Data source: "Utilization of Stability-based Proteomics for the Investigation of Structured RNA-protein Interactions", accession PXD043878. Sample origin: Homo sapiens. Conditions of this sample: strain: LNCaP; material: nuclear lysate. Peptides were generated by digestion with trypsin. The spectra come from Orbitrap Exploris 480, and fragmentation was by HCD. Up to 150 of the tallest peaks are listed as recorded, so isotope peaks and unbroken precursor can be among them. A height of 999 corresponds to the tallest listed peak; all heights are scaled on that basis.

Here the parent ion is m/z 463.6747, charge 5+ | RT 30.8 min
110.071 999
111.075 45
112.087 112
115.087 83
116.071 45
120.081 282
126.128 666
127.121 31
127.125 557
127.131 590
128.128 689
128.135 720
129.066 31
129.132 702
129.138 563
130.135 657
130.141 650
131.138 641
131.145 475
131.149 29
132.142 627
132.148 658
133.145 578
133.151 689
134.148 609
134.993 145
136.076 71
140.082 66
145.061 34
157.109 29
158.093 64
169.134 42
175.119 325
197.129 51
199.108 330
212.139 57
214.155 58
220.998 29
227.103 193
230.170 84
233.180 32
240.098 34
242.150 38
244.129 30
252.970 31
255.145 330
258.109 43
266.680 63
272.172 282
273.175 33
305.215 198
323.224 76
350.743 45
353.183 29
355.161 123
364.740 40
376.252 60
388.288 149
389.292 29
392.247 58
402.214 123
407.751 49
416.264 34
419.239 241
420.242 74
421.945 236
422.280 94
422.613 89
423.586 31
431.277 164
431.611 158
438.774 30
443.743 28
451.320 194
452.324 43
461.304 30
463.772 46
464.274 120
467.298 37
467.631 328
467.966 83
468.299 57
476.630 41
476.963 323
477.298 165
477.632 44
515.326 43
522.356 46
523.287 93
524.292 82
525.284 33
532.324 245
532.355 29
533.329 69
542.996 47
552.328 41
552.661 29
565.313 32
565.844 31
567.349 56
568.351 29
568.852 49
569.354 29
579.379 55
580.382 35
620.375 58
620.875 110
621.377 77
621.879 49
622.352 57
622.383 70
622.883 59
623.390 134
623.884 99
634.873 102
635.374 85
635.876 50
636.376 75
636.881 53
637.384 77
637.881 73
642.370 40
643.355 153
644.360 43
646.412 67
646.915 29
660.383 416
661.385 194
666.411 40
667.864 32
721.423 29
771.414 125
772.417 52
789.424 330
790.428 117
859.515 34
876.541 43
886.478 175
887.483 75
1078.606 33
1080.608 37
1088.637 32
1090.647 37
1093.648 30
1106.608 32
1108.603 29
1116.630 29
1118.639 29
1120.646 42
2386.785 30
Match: [+304.2071]-ARPVMK[+304.2071]HPEQIFPR (99%)
Mass error: -0.8 ppm; Bonds covered: 12 of 13; Source protein: Small ribosomal subunit protein uS9m (MRPS9, P82933); Organism: Homo sapiens; Precursor neutral mass: 2313.337 Da
Peak labels:
* 175.119 = y1
* 272.172 = y2
* 419.239 = y3
* 532.324 = y4
* 660.383 = y5
* 789.424 = y6
* 886.478 = y7
* 443.743 = y7++
* 376.252 = b1
* 532.355 = b2
* 266.680 = b2++
* 364.740 = b4++
* 859.515 = b5
* 646.412 = b6++
* 431.277 = b6+++
* 476.963 = b7+++
* 552.328 = b9+++
* 157.109 = y1-H2O
* 158.093 = y1-NH3
* 255.145 = y2-NH3
* 402.214 = y3-NH3
* 643.355 = y5-NH3
* 771.414 = y6-H2O
* 515.326 = b2-NH3
* 169.134 = PV-CO internal
* 197.129 = PV internal
* 199.108 = PE-CO internal
* 214.155 = QI-CO internal
* 227.103 = PE internal
* 240.098 = EQ-H2O internal
* 242.150 = QI internal
* 258.109 = EQ internal
* 355.161 = PEQ internal
* 110.071 = imm. H
* 112.087 = imm. R-NH3
* 120.081 = imm. F
* 305.215 = tag ion
* 126.128 = reporter
* 127.121 = reporter
* 127.125 = reporter
* 127.131 = reporter
* 128.128 = reporter
* 128.135 = reporter
* 129.132 = reporter
* 129.138 = reporter
* 130.135 = reporter
* 130.141 = reporter
* 131.138 = reporter
* 131.145 = reporter
* 131.149 = reporter
* 132.142 = reporter
* 132.148 = reporter
* 133.145 = reporter
* 133.151 = reporter
* 134.148 = reporter
* 111.075 = imm. H iso1
* 273.175 = y2 iso1
* 420.242 = y3 iso1
* 431.611 = b6+++ iso1
* 477.298 = b7+++ iso1
* 477.632 = b7+++ iso2
* 533.329 = y4 iso1
* 552.661 = b9+++ iso1
* 644.360 = y5-NH3 iso1
* 646.915 = b6++ iso1
* 661.385 = y5 iso1
* 772.417 = y6-H2O iso1
* 790.428 = y6 iso1
* 887.483 = y7 iso1